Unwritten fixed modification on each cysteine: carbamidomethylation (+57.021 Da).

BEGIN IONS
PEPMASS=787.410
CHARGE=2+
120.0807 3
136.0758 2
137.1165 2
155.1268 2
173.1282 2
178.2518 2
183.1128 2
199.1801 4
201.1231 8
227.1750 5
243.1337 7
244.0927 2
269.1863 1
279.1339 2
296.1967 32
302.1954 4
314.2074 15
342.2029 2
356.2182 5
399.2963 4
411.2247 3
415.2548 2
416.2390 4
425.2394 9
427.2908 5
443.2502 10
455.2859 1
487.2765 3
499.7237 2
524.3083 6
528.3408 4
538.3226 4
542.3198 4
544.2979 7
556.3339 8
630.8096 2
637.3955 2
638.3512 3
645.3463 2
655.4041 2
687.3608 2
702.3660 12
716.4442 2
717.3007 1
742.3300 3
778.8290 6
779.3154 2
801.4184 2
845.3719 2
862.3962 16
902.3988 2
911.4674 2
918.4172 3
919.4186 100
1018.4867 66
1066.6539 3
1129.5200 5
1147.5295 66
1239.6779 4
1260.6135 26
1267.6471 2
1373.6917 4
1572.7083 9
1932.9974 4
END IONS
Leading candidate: LSLLEVGCGTGANFK(+8), very high, 99%
Mods: a heavy SILAC label on K15; Chemical formula: C62[13C]6H112N16[15N]2O22S; Calculated mass: 1572.8061 Da; Bond coverage: 13 of 14; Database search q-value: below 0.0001; Source protein: Thiol S-methyltransferase TMT1A (TMT1A, Q9H8H3); Organism: Homo sapiens; Residues whose order the peaks leave open: L1-S2
Fragment ions: 155.1268 y1+, 302.1954 y2+, 416.2390 y3+, 487.2765 y4+, 544.2979 y5+, 645.3463 y6+, 702.3660 y7+, 862.3962 y8+, 919.4186 y9+, 1018.4867 y10+, 1147.5295 y11+, 1260.6135 y12+, 630.8096 y12++, 1373.6917 y13+, 201.1231 b2+, 314.2074 b3+, 427.2908 b4+, 556.3339 b5+, 655.4041 b6+, 137.1165 y1-H2O+, 845.3719 y8-NH3+, 902.3988 y9-NH3+, 1129.5200 y11-H2O+, 183.1128 b2-H2O+, 296.1967 b3-H2O+, 538.3226 b5-H2O+, 637.3955 b6-H2O+, 911.4674 b9-H2O+, 173.1282 a2+, 399.2963 a4+, 528.3408 a5+, 199.1801 internal-LL-CO, 227.1750 internal-LL, 243.1337 internal-LE, 342.2029 internal-LEV, 356.2182 internal-LLE, 443.2502 internal-SLLE, 455.2859 internal-LLEV, 120.0807 Imm-F

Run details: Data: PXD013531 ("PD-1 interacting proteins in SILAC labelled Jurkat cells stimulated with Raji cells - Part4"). In terms of species, the sample is from Homo sapiens. The proteins had been digested by trypsin. Source instrument: Orbitrap Fusion Lumos. Charge deconvolution was applied to those fragments whose charge was readable.